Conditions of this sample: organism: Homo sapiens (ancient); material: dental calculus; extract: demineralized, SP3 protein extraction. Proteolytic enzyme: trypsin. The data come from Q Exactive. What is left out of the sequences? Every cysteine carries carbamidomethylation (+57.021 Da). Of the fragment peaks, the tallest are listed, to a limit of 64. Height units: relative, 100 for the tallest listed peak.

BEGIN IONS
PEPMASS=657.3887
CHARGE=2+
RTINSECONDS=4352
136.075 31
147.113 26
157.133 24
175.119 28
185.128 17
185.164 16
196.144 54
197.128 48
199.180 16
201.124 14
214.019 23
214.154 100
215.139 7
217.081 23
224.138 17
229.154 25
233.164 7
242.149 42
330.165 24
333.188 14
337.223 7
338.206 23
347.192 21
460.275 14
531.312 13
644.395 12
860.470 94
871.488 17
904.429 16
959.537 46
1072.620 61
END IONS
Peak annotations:
y1: 147.113
y3: 347.192
y4: 460.275
y5: 531.312
y6: 644.395
y8: 860.470
y9: 959.537
y10: 1072.620
b2: 242.149
y3-NH3: 330.165
b2-H2O: 224.138
b3-H2O: 337.223
b3-NH3: 338.206
a2: 214.154
LA-CO internal: 157.133
LA internal: 185.128
SE internal: 217.081
ID: QILVSELALAQ[Deamidated]K
Confidence: very likely
Modified residues: deamidation on Q11 | Precursor mass error: +2.0 ppm | Cleavages seen: 8 of 11 | Measured neutral mass: 1312.763 Da | Order not fixed by the main ion series: Q1-I2, S5-E6, A10-Q11